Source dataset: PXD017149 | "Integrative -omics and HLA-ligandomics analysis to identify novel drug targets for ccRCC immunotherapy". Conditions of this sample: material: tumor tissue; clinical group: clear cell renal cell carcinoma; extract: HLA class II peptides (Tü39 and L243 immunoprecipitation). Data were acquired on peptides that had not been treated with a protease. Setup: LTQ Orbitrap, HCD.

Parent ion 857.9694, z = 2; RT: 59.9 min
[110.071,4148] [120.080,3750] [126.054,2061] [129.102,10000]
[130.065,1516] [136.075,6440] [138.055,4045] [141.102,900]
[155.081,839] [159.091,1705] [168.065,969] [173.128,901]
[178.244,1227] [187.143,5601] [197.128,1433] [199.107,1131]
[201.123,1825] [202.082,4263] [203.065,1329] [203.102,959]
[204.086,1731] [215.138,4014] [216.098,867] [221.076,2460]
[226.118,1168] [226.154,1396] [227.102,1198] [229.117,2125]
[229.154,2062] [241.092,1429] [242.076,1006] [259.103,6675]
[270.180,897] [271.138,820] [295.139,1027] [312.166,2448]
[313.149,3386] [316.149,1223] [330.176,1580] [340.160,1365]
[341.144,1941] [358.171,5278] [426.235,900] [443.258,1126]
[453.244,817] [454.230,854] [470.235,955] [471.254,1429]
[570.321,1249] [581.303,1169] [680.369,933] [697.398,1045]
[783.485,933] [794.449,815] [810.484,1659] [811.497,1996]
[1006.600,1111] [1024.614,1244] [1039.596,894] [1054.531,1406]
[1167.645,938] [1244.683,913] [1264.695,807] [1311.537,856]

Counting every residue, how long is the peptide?
It has 16 residues.

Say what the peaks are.
259.103 b3; 358.171 b4; 202.082 b2; 221.076 y2; 811.497 b8; 341.144 b4-NH3; 330.176 a4; 241.092 b3-H2O; 471.254 b5; 340.160 b4-H2O; 203.065 y2-H2O; 570.321 b6; 316.149 y3-H2O; 443.258 a5; 242.076 b3-NH3; 470.235 internal INNQ; 1167.645 b11; 1244.683 y11; 270.180 internal GVI; 1039.596 b10; 454.230 b5-NH3; 271.138 internal NGV; 453.244 b5-H2O

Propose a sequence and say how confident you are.
SNGVIVKINNQLTLDS
How sure: 0.99
Other candidates: none

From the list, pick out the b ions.
b2, b3, b4, b5, b6, b8, b10 and b11.

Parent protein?
Apolipoprotein B-100 (APOB, P04114), residues 2870 to 2885.

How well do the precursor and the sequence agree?
Against the calculated m/z of 857.9703, the error is -1.1 ppm.

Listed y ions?
y2 and y11.